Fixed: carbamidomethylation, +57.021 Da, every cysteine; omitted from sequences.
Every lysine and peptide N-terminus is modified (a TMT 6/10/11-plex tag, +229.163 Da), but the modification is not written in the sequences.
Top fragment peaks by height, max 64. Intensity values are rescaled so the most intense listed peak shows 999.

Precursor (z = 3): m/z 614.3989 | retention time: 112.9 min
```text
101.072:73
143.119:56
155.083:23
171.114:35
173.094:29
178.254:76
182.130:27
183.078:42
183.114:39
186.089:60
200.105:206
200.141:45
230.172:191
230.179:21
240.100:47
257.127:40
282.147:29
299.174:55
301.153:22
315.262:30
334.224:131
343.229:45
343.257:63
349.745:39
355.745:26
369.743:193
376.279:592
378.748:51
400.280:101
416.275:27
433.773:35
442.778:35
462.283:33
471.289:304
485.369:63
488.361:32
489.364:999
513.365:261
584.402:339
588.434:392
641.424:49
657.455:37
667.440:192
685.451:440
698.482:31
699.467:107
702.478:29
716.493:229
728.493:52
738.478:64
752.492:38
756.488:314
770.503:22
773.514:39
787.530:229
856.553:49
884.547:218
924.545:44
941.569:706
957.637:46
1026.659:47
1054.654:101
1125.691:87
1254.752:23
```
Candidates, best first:
  IGIATAQGLAQVLK (99%)
Molecular formula: C78[13C]8H151N19[15N]2O22; Monoisotopic mass: 1840.1552 Da; Cleavages seen: 13 of 13; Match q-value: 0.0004; Observed mass: 1840.175 Da; Order not fixed by the main ion series: none
Identified fragments:
```text
101.072:73 "immonium Q"
143.119:56 "GI-CO internal"
155.083:23 "AT-H2O internal"
171.114:35 "GI internal"
173.094:29 "AT internal"
178.254:76 "none"
182.130:27 "none"
183.078:42 "none"
183.114:39 "none"
186.089:60 "QG internal"
200.105:206 "AQ internal"
200.141:45 "none"
230.172:191 "whole tag"
230.179:21 "none"
240.100:47 "none"
257.127:40 "AQG internal"
282.147:29 "none"
299.174:55 "QGL internal"
301.153:22 "TAQ internal"
315.262:30 "a1"
334.224:131 "none"
343.229:45 "none"
343.257:63 "b1"
349.745:39 "none"
355.745:26 "none"
369.743:193 "none"
376.279:592 "y1"
378.748:51 "none"
400.280:101 "b2"
416.275:27 "none"
433.773:35 "none"
442.778:35 "none"
462.283:33 "none"
471.289:304 "none"
485.369:63 "a3"
488.361:32 "none"
489.364:999 "y2"
513.365:261 "b3"
584.402:339 "b4"
588.434:392 "y3"
641.424:49 "none"
657.455:37 "a5"
667.440:192 "b5-H2O"
685.451:440 "b5"
698.482:31 "y4-H2O"
699.467:107 "y4-NH3"
702.478:29 "none"
716.493:229 "y4"
728.493:52 "a6"
738.478:64 "b6-H2O"
752.492:38 "none"
756.488:314 "b6"
770.503:22 "y5-NH3"
773.514:39 "none"
787.530:229 "y5"
856.553:49 "a7"
884.547:218 "b7"
924.545:44 "b8-NH3"
941.569:706 "b8"
957.637:46 "y7"
1026.659:47 "a9"
1054.654:101 "b9"
1125.691:87 "b10"
1254.752:23 "none"
```

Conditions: This one is from Desulfitobacterium hafniense DCB-2. The sample: strain: DCB-2; material: cells; extract: OFF-Gel peptide fraction; fraction: 12. The sample was digested using trypsin. The instrument was Orbitrap Fusion Lumos, and the fragmentation method was HCD.